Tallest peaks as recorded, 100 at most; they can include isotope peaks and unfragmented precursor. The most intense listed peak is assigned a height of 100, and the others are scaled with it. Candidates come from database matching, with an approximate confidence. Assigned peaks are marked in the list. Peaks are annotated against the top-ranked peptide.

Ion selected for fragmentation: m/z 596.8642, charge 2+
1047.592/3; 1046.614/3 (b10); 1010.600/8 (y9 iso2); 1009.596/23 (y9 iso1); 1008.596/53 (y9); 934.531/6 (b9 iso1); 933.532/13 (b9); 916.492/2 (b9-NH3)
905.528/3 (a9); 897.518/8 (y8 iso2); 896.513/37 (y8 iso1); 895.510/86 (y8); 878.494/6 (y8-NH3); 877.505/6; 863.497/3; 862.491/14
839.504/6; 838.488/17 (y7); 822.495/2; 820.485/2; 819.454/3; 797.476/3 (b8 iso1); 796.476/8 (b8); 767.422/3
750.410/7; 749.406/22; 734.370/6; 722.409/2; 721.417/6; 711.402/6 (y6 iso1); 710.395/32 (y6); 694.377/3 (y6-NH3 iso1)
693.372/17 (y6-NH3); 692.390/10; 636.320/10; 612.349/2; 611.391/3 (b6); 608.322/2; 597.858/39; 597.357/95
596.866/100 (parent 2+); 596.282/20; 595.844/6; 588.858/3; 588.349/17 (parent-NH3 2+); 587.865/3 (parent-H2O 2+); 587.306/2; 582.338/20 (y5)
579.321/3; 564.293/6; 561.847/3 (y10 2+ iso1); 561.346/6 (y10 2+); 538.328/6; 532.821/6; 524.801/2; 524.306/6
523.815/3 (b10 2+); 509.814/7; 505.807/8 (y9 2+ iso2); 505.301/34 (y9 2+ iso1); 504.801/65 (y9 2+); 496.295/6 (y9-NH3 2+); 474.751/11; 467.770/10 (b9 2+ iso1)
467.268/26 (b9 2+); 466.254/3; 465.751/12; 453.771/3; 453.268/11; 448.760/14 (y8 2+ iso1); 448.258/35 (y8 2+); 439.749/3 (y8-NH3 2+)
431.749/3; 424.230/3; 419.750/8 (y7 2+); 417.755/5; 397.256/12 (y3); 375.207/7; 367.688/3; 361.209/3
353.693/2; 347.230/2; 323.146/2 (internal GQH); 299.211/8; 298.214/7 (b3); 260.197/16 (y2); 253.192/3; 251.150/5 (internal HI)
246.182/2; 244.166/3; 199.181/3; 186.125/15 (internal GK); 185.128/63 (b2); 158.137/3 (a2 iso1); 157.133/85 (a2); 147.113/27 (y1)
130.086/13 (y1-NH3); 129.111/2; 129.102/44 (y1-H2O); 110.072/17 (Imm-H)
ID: AIIGKQGQHIK, probability 99%
Elemental formula: C53H93N17O14 | Calculated monoisotopic mass: 1191.7088 Da | Explained intensity: 71% | Cleavages seen: 9 of 10 | Organism: Homo sapiens | Neutral mass: 1191.714 Da

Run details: The sample comes from Homo sapiens. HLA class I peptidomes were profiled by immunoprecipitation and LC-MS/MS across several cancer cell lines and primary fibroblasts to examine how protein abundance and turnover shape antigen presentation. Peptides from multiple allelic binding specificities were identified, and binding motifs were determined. Recorded for this sample: strain: SUP-B15; material: cells; extract: HLA class I bound peptides (immunoprecipitation); method: Q Exactive. Dissociation method: HCD.